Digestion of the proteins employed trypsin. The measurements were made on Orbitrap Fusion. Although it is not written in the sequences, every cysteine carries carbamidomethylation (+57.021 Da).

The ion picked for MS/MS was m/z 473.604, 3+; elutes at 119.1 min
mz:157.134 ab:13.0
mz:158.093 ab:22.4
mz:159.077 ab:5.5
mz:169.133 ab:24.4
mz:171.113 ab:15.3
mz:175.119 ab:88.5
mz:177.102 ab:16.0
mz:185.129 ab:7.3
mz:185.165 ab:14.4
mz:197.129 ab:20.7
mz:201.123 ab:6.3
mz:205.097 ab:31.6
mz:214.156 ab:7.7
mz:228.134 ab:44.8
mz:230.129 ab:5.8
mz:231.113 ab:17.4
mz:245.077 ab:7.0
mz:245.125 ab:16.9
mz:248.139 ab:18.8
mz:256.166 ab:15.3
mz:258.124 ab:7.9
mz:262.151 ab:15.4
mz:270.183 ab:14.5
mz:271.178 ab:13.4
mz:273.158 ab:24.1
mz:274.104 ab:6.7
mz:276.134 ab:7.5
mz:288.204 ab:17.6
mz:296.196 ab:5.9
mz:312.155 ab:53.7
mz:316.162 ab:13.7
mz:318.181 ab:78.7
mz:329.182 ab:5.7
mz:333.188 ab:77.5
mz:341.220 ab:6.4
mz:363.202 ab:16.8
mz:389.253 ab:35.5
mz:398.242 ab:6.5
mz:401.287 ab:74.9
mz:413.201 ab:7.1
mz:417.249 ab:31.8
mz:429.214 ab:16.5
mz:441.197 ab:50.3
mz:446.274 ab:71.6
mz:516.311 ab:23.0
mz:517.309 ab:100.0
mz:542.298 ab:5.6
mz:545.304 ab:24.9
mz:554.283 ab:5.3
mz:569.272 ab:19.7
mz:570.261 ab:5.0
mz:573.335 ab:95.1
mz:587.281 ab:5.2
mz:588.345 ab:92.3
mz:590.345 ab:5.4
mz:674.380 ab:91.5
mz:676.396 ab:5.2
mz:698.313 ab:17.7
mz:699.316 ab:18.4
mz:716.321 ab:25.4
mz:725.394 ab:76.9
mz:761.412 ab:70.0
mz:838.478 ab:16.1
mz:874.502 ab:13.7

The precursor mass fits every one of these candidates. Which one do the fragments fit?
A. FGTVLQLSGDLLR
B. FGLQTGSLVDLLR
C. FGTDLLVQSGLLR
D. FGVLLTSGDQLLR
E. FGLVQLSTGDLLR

Pick E, FGLVQLSTGDLLR. Matched ions (b and y): 6 for A, 6 for B, 4 for C, 5 for D and 12 for E.

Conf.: 99%
Peak assignments: 175.119 = y1+ | 288.204 = y2+ | 401.287 = y3+ | 516.311 = y4+ | 573.335 = y5+ | 674.380 = y6+ | 761.412 = y7+ | 874.502 = y8+ | 205.097 = b2+ | 318.181 = b3+ | 417.249 = b4+ | 545.304 = b5+ | 158.093 = y1-NH3+ | 271.178 = y2-NH3+ | 329.182 = y6-NH3++ | 177.102 = a2+ | 389.253 = a4+ | 270.183 = internal-GLV | 274.104 = internal-TGD | 341.220 = internal-LVQ | 398.242 = internal-GLVQ
Further peaks fit a co-eluting peptide: QFPVDEIAALASR, 3+, precursor 472.92. Ions: 262.151 = y2+ | 276.134 = b2+ | 333.188 = y3+ | 446.274 = y4+ | 517.309 = y5+ | 587.281 = b5+ | 588.345 = y6+ | 716.321 = b6+